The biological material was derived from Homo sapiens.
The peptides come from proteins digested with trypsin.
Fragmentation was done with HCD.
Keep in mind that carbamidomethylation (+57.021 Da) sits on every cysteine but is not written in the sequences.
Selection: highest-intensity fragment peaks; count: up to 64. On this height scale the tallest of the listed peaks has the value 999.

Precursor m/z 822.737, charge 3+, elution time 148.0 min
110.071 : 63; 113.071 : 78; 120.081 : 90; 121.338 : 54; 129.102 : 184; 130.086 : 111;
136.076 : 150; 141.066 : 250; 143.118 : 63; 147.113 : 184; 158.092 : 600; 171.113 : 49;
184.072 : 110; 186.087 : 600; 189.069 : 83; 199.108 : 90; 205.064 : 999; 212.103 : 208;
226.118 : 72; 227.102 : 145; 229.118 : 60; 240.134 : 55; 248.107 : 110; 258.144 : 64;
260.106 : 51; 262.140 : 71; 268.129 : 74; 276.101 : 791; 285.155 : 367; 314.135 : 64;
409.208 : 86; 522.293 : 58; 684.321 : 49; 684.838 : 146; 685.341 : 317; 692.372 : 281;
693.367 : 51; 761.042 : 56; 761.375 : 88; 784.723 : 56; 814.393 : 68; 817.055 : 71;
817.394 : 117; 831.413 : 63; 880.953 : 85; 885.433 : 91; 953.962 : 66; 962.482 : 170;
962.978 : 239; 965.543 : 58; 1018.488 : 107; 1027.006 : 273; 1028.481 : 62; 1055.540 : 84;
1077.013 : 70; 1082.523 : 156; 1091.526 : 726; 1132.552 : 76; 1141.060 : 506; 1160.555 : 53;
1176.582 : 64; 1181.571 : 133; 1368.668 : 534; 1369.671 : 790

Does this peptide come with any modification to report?
Modifications to report: none.

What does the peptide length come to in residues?
Length: 20 residues.

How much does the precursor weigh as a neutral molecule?
Mass (neutral) 2465.189 Da, computed as (m/z − 1.00728) × 3.

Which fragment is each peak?
147.113,y1
965.543,y8
692.372,y11^2
831.413,y13^2
880.953,y14^2
962.482,y15^2
1027.006,y16^2
1091.526,y17^2
1141.060,y18^2
761.042,y18^3
1176.582,y19^2
784.723,y19^3
186.087,b2
285.155,b3
1160.555,b19^2
129.102,y1-18
130.086,y1-17
258.144,y2-18
953.962,y15-17^2
1018.488,y16-17^2
1082.523,y17-18^2
1132.552,y18-17^2
268.129,b3-17
158.092,a2
817.055,prec-17^3
143.118,internal AV-28
171.113,internal AV
229.118,internal VE
120.081,immonium F
136.076,immonium Y
761.375,y18^3 iso1
817.394,prec-17^3 iso1
962.978,y15^2 iso1

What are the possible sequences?
NAVEEYVYDFRDRLGTVYEK
Probability correct: 0.99
Alternatives: none close
Likely co-fragmented peptide: M[+15.9949]GAPESGLAEYLFDK (2+, m/z 822.38): b2 205.064, y2 262.140, b3 276.101, y3 409.208, y4 522.293, y6 814.393, y7 885.433, y9 1055.540, y12 1368.668